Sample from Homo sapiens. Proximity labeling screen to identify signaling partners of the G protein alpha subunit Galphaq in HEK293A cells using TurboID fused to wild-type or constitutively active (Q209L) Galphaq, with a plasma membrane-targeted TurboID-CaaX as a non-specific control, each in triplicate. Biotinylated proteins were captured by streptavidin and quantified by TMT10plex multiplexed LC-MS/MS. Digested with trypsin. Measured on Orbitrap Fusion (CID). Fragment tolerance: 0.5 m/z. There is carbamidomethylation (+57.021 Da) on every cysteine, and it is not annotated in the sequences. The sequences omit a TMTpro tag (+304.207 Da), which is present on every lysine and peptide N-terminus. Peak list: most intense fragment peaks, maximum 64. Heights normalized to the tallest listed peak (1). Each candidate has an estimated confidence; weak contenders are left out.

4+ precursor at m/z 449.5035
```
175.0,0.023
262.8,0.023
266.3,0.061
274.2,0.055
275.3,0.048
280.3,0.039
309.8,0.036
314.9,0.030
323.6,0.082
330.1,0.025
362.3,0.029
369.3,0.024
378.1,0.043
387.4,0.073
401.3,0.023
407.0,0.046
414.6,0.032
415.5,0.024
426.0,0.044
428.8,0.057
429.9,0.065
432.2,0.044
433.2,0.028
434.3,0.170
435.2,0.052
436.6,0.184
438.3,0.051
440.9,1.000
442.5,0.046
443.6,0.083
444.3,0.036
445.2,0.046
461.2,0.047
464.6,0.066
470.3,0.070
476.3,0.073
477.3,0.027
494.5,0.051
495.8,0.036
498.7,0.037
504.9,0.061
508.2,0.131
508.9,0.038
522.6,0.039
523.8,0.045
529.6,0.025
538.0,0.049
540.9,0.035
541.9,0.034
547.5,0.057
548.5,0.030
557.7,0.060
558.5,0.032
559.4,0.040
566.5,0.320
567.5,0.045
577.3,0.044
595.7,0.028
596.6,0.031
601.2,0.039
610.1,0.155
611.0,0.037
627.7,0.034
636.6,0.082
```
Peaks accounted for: 175.0 -> y1 +R, 274.2 -> y2 +V, 387.4 -> y3 +L, 566.5 -> y10^2, 610.1 -> y11^2 +S, 440.9 -> y12^3 +T, 362.3 -> b1 +G, 476.3 -> b2 +N, 577.3 -> b3 +T, 636.6 -> b10^2, 508.2 -> b12^3 +HL, 477.3 -> b2 13C
Peptide candidates:
- GNTSGSHIVNHLVR: 0.99
Monoisotopic mass: 1793.9821 Da | Mass error: +1.5 ppm | Intensity explained: 44% | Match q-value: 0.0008 | Protein match: Regulator of nonsense transcripts 1 (UPF1, Q92900) | Taxon: Homo sapiens | Neutral mass: 1793.985 Da | Residues whose order the peaks leave open: G5-N10